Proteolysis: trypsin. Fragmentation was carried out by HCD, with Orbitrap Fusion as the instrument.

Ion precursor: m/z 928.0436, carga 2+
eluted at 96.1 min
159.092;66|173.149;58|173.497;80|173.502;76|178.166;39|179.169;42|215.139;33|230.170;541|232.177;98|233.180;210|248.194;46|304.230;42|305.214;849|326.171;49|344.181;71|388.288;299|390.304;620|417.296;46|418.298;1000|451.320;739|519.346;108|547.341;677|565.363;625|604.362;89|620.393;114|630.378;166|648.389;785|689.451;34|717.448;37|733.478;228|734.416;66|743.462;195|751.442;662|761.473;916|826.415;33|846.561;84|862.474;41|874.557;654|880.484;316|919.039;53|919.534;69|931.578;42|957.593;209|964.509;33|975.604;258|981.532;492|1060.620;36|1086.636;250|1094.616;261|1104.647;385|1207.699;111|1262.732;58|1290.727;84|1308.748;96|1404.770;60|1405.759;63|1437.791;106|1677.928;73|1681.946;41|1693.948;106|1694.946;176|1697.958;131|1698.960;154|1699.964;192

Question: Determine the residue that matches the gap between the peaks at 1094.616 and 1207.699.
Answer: The separation is 113.083, consistent with leucine or isoleucine (L/I) at residue mass 113.084.

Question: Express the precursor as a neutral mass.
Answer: Applying (m/z − 1.00728) × 2 yields 1854.073 Da.

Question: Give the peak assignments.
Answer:
ion	m/z
y1	451.320
y2	565.363
y3	751.442
y4	880.484
y5	981.532
y6	1094.616
y7	1207.699
y8	1308.748
y9	1437.791
b1	418.298
b2	547.341
b3	648.389
b4	761.473
b5	874.557
b6	975.604
b7	1104.647
b8	1290.727
b9	1404.770
y3-NH3	734.416
y4-H2O	862.474
y5-NH3	964.509
b3-H2O	630.378
b4-H2O	743.462
b6-H2O	957.593
b7-H2O	1086.636
a1	390.304
a2	519.346
a3	620.393
a4	733.478
a5	846.561
a8	1262.732
prec-H2O^2+	919.039
prec-NH3^2+	919.534
internal TL	215.139
internal ETL-H2O	326.171
internal ETL	344.181
immonium W	159.092
whole tag	305.214

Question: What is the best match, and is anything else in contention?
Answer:
- [TMTpro]-IETLLTEWNK[TMTpro], high, 99%

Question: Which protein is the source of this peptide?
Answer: Dmx-like 2 (Dmxl2, F1M3W5), residues 495 to 504; it is shared, with other genes numbering 1.